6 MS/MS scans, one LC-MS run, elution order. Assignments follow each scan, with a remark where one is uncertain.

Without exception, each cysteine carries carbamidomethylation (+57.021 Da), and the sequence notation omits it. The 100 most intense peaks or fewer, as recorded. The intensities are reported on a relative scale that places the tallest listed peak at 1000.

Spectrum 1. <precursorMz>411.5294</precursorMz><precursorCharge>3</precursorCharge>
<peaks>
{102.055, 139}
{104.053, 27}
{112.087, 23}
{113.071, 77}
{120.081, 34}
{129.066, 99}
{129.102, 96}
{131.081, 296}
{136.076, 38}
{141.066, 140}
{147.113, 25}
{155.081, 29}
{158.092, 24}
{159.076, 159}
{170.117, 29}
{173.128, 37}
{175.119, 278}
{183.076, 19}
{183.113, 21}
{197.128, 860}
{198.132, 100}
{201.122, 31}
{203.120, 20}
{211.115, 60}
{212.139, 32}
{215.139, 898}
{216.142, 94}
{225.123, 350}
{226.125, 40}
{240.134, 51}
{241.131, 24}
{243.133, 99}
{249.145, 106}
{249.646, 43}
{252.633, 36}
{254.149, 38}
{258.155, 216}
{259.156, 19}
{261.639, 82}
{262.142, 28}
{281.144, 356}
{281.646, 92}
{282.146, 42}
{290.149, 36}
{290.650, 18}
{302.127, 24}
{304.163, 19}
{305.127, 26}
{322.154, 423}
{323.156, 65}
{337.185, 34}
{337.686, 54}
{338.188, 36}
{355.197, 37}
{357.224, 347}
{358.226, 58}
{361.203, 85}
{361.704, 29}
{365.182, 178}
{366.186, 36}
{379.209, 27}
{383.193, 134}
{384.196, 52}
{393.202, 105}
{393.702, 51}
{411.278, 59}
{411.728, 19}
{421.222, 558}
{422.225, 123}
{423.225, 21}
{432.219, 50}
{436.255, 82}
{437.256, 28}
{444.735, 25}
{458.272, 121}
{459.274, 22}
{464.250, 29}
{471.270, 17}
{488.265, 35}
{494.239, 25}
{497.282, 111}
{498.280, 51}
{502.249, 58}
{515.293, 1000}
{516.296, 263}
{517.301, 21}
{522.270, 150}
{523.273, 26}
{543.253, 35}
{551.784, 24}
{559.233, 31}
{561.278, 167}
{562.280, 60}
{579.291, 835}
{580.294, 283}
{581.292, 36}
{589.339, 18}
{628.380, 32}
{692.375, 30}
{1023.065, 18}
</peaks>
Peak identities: none made
Best hit: no peptide assigned

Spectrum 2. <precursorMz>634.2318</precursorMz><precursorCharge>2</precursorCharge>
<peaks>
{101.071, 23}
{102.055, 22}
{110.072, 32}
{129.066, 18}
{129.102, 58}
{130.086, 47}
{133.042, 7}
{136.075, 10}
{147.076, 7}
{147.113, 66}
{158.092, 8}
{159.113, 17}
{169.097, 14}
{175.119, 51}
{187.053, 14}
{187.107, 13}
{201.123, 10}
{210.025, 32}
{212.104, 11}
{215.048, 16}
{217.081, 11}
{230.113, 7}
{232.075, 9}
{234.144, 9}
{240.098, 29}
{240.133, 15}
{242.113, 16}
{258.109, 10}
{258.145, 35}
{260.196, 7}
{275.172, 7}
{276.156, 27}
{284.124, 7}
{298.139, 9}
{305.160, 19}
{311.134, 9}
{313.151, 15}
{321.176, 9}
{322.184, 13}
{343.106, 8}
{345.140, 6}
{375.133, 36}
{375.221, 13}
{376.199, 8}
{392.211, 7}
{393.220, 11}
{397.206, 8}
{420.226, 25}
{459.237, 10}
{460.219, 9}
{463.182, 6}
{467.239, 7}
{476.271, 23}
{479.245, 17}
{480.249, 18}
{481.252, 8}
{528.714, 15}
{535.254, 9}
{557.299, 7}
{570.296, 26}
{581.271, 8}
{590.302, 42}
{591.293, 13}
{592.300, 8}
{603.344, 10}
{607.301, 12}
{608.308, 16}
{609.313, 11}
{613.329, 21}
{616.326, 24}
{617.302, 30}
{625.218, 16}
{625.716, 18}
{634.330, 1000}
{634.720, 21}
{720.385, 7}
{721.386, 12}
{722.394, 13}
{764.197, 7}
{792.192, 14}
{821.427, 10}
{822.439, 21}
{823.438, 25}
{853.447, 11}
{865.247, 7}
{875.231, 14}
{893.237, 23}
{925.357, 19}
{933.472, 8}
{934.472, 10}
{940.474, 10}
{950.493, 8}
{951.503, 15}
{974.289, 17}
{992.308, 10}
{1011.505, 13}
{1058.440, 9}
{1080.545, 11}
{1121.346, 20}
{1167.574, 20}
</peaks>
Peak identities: none made
Best hit: unidentified
Seems to contain ions of: VSEQTLQSASSK (2+, m/z 632.82): y1 at 147.11 | b2 at 187.11 | y2 at 234.14 | y3 at 321.18 | y4 at 392.21 | y5 at 479.25 | y6 at 607.30 | y7 at 720.39

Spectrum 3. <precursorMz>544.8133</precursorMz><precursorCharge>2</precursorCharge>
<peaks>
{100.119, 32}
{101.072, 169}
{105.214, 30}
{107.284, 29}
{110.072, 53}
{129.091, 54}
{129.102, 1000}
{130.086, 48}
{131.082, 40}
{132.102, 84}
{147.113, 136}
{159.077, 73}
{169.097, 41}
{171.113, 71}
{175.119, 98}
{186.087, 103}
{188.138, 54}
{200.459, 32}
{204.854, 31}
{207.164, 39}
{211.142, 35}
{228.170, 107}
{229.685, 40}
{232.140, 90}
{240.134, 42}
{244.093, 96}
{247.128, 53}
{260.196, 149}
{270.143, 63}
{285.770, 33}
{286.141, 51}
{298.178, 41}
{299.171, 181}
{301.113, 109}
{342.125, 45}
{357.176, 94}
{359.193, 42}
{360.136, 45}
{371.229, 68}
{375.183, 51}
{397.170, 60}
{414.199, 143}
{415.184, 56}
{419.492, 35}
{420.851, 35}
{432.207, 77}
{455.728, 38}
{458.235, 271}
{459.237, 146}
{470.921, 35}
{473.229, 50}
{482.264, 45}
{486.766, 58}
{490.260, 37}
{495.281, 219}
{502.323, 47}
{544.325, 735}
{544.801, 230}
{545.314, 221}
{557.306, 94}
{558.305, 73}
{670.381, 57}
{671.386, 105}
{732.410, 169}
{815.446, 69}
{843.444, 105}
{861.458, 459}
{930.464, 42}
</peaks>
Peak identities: y1 at 147.11 | y2 at 260.20 | y4 at 502.32 | y6 at 732.41 | y7 at 861.46 | y8^2 at 495.28 | b2 at 228.17 | y1-18 at 129.10 | y1-17 at 130.09 | y3-18 at 371.23 | y7-18 at 843.44 | y8-17^2 at 486.77 | b2-17 at 211.14 | KET internal at 359.19
Best hit: VKETELELK
Probability correct: 95%
Chemical formula: C48H85N11O17; Order not shown by the fragments: T4-E5, L6-E7

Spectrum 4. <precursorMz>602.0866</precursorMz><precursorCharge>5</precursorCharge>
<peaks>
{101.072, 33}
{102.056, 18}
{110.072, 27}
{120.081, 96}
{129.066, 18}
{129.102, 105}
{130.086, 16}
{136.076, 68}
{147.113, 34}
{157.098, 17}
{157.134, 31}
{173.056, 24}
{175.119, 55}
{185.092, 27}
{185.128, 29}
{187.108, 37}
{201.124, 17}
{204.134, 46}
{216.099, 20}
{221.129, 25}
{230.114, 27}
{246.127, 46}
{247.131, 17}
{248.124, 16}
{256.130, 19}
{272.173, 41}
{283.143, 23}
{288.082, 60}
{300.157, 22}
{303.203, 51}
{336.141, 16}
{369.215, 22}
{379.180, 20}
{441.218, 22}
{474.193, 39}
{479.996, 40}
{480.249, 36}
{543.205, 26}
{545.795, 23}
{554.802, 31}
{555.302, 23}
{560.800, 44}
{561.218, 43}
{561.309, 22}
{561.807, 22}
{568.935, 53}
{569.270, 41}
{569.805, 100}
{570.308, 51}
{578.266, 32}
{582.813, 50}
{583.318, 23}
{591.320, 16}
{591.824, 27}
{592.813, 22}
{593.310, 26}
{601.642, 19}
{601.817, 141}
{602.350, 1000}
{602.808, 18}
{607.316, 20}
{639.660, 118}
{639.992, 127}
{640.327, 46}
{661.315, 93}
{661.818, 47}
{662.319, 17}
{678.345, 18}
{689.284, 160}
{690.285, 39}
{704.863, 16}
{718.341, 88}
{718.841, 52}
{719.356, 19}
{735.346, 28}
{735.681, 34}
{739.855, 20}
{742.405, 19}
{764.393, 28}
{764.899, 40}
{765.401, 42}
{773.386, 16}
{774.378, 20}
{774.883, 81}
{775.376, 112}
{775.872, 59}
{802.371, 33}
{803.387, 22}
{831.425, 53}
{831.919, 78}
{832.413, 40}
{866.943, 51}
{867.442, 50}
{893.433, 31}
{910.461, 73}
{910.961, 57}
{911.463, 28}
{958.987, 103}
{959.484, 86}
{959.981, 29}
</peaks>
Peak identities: none made
Best hit: no peptide assigned

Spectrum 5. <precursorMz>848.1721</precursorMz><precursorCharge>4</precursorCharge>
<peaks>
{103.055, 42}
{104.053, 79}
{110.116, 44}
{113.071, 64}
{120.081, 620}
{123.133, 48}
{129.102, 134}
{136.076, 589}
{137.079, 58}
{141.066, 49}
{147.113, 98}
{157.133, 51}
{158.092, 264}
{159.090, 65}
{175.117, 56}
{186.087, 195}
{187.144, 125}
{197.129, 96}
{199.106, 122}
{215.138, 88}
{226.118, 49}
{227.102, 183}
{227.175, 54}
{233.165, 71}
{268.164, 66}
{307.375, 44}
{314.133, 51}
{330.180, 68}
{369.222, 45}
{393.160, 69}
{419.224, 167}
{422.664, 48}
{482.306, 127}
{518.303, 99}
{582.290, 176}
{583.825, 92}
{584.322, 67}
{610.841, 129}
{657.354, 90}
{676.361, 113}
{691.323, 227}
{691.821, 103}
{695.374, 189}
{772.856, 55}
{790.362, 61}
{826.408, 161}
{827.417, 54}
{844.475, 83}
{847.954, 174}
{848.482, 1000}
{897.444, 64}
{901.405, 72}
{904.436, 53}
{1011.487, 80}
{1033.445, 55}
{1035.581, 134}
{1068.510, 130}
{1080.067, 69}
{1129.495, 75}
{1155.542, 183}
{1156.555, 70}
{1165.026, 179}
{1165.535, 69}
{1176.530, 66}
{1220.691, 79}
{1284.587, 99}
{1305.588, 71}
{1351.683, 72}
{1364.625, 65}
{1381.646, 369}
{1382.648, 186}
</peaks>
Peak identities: y1 at 147.11 | y4 at 419.22 | y5 at 582.29 | y6 at 695.37 | y7 at 826.41 | y8 at 897.44 | y9 at 1011.49 | y10 at 1068.51 | y11 at 1155.54 | y12 at 1284.59 | y13 at 1381.65 | y13^2 at 691.32 | y14^2 at 772.86 | b2 at 186.09 | b11^2 at 610.84 | b12^2 at 676.36 | y1-18 at 129.10 | y13-17 at 1364.63 | a2 at 158.09 | PE-28 internal at 199.11 | PE internal at 227.10 | LL internal at 227.18 | PES internal at 314.13 | NMF internal at 393.16 | imm(M) at 104.05 | imm(F) at 120.08 | imm(Y) at 136.08 | imm(Y) 13C at 137.08 | y13^2 13C at 691.82 | y7 13C at 827.42 | y11 13C at 1156.56 | y13 13C at 1382.65
Best hit: NAPSLLIHFINMFLFSYPESGNAMLYSGQK
Probability correct: 99%
Chemical formula: C157H233N37O43S2; Order not shown by the fragments: N1-A2, P3-N11, F13-S16, S27-Q29

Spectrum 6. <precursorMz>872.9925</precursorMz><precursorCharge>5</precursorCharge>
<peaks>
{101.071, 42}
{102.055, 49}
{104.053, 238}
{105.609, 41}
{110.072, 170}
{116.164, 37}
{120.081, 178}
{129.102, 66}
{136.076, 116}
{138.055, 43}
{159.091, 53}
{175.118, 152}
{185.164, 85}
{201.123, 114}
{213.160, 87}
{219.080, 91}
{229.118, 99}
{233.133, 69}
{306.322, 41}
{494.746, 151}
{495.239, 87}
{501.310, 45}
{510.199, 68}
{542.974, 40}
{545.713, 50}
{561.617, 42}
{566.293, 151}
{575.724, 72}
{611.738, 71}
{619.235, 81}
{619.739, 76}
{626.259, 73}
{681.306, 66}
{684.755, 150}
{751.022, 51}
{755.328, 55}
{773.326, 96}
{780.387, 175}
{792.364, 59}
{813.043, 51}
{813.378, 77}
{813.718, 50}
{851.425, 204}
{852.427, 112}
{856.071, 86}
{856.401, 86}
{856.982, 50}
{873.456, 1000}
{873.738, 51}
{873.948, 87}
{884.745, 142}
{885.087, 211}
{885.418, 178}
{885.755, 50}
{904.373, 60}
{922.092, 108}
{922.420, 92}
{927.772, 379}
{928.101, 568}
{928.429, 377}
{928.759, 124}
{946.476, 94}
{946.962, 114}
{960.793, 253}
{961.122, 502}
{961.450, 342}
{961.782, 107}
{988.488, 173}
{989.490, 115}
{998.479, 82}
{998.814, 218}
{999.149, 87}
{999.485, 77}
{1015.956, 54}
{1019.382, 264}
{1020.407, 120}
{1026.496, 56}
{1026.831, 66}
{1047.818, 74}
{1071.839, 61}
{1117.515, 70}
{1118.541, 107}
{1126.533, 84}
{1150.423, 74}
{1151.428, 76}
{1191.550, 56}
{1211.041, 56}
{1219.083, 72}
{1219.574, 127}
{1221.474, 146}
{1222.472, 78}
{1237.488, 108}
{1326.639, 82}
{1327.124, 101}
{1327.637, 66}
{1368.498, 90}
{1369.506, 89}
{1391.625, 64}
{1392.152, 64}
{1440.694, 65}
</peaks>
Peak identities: y1 at 175.12 | y4 at 566.29 | y5 at 681.31 | y6 at 780.39 | y7 at 851.43 | y8 at 988.49 | y8^2 at 494.75 | y9 at 1117.52 | y15^2 at 946.48 | y18^3 at 751.02 | y20^2 at 1219.08 | y20^3 at 813.04 | y22^2 at 1326.64 | y22^3 at 884.75 | y23^3 at 927.77 | y24^2 at 1440.69 | y24^3 at 960.79 | y25^3 at 998.48 | b5 at 626.26 | b6 at 773.33 | b7 at 904.37 | b8 at 1019.38 | b8^2 at 510.20 | b9 at 1150.42 | b9^2 at 575.72 | b10 at 1221.47 | b11 at 1368.50 | b11^2 at 684.76 | b6-18 at 755.33 | a1 at 102.06 | LV-28 internal at 185.16 | VE-28 internal at 201.12 | LV internal at 213.16 | AM[Oxidation] internal at 219.08 | VE internal at 229.12 | imm(Q) at 101.07 | imm(M) at 104.05 | imm(H) at 110.07 | imm(F) at 120.08 | imm(Y) at 136.08 | y20^3 13C at 813.38 | y20^3 13C2 at 813.72 | y7 13C at 852.43 | y22^3 13C at 885.09 | y22^3 13C2 at 885.42 | y22^3 13C3 at 885.76 | y23^3 13C at 928.10 | y23^3 13C2 at 928.43 | y23^3 13C3 at 928.76 | y24^3 13C at 961.12 | y24^3 13C2 at 961.45 | y24^3 13C3 at 961.78 | y8 13C at 989.49 | y25^3 13C at 998.81 | y25^3 13C2 at 999.15 | y25^3 13C3 at 999.49 | b9 13C at 1151.43 | b10 13C at 1222.47 | b11 13C at 1369.51
Best hit: ELHDMFMDMAM[Oxidation]LVESQGEMIDRIEYNVEHAVDYVER
Probability correct: 95%
Chemical formula: C186H286N48O63S5; Order not shown by the fragments: E1-M5, S15-Q16, G17-E18, M19-D21, R22-V27, Y33-E35

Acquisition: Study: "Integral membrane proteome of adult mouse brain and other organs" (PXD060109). The sample originates from Mus musculus. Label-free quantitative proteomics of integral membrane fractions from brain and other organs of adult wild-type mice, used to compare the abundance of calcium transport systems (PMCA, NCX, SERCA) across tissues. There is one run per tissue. Sample details: genotype: wild type; material: forebrain; extract: integral membrane fraction (carbonate-extracted); time: adult. Proteins were proteolysed with trypsin.